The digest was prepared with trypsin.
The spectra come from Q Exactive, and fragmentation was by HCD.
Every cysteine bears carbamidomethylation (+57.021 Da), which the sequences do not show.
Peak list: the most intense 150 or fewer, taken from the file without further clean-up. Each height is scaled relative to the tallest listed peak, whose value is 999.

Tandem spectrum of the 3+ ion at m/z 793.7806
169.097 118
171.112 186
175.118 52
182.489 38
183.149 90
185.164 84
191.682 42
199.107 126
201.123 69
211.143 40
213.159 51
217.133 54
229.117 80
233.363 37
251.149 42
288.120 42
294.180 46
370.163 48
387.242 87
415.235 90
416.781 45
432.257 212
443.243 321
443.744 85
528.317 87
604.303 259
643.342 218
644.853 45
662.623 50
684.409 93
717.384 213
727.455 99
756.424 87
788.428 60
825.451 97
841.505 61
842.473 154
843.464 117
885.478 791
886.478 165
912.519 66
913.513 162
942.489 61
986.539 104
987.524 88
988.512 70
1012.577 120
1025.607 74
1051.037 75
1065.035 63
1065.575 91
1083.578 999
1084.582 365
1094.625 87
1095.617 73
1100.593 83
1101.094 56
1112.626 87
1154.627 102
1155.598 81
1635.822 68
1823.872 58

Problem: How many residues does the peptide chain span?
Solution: Residues: 24.

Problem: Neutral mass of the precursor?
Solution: 2378.320 Da; that is (m/z − 1.00728) times 3.

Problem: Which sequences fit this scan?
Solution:
1. LGVPFGILDLSLAPTPAIGDSVAR (0.99)

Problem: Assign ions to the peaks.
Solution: 169.10 int(AP) | 171.11 b2 | 175.12 y1 | 199.11 int(PT) | 201.12 int(LS) | 229.12 int(LD) | 415.24 y4-NH3 | 432.26 y4 | 443.24 y9(2+) | 443.74 y9(2+) isotope | 528.32 int(PFGIL) | 604.30 y6 | 643.34 int(PFGILD) | 684.41 b7 | 717.38 y7 | 788.43 y8 | 885.48 y9 | 886.48 y9 isotope | 912.52 b9 | 986.54 y10 | 1025.61 b10 | 1065.58 y11-H2O | 1083.58 y11 | 1084.58 y11 isotope | 1094.63 b11-H2O | 1112.63 b11 | 1154.63 y12

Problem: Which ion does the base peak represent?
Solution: The peak at m/z 1083.578 comes from y11, that is, the last 11 residues (PTPAIGDSVAR), charge 1+.

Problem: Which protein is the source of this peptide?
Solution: UPF0210 protein HMP0721_0436 (HMP0721_0436, E6MEK3, Pseudoramibacter alactolyticus), residues 265 to 288.